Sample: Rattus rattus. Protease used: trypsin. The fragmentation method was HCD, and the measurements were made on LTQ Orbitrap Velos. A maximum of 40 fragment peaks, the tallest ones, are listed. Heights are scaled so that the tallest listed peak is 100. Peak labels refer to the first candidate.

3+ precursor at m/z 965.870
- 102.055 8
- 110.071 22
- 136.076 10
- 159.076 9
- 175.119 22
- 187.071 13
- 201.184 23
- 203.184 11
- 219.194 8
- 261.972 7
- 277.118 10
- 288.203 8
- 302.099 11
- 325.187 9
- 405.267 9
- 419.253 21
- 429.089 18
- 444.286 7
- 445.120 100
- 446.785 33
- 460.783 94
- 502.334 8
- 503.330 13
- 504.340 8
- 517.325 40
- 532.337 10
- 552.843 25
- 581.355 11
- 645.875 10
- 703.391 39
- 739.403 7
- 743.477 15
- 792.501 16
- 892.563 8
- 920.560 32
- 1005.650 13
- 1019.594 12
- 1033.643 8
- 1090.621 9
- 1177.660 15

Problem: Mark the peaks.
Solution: 175.119 is y1; 288.203 is y2; 502.334 is y4; 743.477 is y6; 1019.594 is y8; 1090.621 is y9; 1177.660 is y10; 792.501 is b4; 920.560 is b5; 460.783 is b5^2; 1033.643 is b6; 517.325 is b6^2; 552.843 is b7^2; 581.355 is b8^2; 645.875 is b9^2; 703.391 is b10^2; 892.563 is a5; 1005.650 is a6; 159.076 is internal SA; 187.071 is internal GE; 277.118 is internal FE; 302.099 is internal GED; 102.055 is Imm-E

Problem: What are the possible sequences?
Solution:
#1 (itraq8)-RLFAQLAGEDAEISAFELQTILR (99%)

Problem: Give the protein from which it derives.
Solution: Calpain-2 catalytic subunit (Capn2, Q07009, Rattus norvegicus), residues 536 to 558.

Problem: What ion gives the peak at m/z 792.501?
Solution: At m/z 792.501 the ion is b4, which denotes the first 4 residues (RLFA), charge 1+.

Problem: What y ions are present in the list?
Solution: y1, y2, y4, y6, y8, y9 and y10.